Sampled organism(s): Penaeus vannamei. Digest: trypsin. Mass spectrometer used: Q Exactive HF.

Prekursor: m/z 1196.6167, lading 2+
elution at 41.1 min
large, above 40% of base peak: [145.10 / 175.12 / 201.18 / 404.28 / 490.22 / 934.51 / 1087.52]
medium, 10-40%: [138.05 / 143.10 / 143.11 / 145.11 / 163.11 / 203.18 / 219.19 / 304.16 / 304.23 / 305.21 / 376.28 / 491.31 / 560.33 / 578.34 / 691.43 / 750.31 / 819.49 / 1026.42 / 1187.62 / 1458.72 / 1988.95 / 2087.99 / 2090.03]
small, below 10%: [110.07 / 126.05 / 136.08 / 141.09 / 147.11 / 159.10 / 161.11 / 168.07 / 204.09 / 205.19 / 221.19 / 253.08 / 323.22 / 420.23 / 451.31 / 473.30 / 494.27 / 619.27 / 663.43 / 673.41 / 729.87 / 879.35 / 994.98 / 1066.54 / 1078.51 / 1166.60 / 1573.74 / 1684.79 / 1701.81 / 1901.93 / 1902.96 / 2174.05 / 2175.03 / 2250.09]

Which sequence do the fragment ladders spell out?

Converting the precursor at m/z 1196.6167 (2+) to neutral mass gives 2391.219 Da.

y series from the C-terminal end, starting value H2O + H+ (19.018):
y1 175.12: +156.10 = R
y2 304.16: +129.04 = E
y(n) 490.22: +186.06 = a gap that fits W, or A + D, or E + G (order open)
y(n) 619.27: +129.05 = E
y(n) 750.31: +131.04 = M
y(n) 879.35: +129.04 = E
y(n) 1026.42: +147.07 = F
y(n) 1458.72: +432.30 = K(+304.21)
y(n) 1573.74: +115.02 = D
y(n) 1701.81: +128.07 = Q
y(n) 1901.93: +200.12 = a gap that fits L/I + S, or T + V (order open)
y(n) 1988.95: +87.02 = S
End of the y ladder to MH+: 403.28 = V with the terminal +304.21

b series read N-terminus first; origin at a proton (1.007):
b1 404.28: +403.27 = V with the terminal +304.21
b2 491.31: +87.03 = S
b3 578.34: +87.03 = S
b4 691.43: +113.09 = L/I
b5 819.49: +128.06 = Q
b6 934.51: +115.02 = D

Result: (+304.21)-VSSLQDK(+304.21)FEME[186.06 Da]ER, incomplete where a mass is shown. Mass does not tell L from I, so L stands for either.

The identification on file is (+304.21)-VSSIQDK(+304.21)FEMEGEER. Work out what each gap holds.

The gap of 186.06 is GE, calculated 186.064.
Total: 2391.220 Da calculated, 2391.219 Da from the precursor.

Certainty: secure
Fragment annotation: b1 at 404.28; y1 at 175.12; y4 at 490.22; b6 at 934.51; y2 at 304.16; y9 at 1458.72; y6 at 750.31; y14 at 1988.95; b3 at 578.34; a1 at 376.28; p-H2O^2+ at 1187.62; b2 at 491.31; b3-H2O at 560.33; y8 at 1026.42; b5 at 819.49; b4 at 691.43; y14^2+ at 994.98; y5 at 619.27; y10 at 1573.74; b4-H2O at 673.41; y7 at 879.35; y11-NH3 at 1684.79; b2-H2O at 473.30; y11 at 1701.81; y9^2+ at 729.87; a4 at 663.43; y13 at 1901.93